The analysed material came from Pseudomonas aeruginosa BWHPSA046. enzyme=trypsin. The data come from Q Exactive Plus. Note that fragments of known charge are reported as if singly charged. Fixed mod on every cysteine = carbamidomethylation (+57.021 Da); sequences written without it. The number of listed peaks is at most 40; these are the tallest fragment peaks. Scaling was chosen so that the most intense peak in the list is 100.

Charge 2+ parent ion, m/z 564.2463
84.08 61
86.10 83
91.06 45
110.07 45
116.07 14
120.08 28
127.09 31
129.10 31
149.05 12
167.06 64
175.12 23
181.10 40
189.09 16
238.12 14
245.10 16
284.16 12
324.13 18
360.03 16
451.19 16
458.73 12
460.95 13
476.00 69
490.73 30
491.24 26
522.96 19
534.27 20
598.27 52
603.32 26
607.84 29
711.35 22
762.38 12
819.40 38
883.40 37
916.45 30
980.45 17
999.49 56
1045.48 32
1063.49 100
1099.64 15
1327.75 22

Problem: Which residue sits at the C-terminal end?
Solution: Arginine, written R.

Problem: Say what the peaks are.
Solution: 175.12 is y1 +R, 451.19 is y3 +M(+15.99)E, 598.27 is y4 +F, 711.35 is y5 +L, 883.40 is y7 +GD, 980.45 is y8 +P, 490.73 is y8^2, 245.10 is b2 +M(+15.99)P, 534.27 is y4-CH4SO, 762.38 is y6-CH4SO, 819.40 is y7-CH4SO, 916.45 is y8-CH4SO, 458.73 is y8-CH4SO^2, 181.10 is b2-CH4SO, 238.12 is b3-CH4SO, 86.10 is imm L/I, 120.08 is imm F

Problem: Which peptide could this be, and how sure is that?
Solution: M(+15.99)PGDLFM(+15.99)ER [0.99]

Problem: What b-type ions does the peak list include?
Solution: b2.

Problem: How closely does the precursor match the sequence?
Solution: The m/z should be 564.2466 in theory, so the error is -0.6 ppm.

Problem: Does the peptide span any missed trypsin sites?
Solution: Zero.

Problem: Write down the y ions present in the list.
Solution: y1, y3, y4, y5, y7 and y8.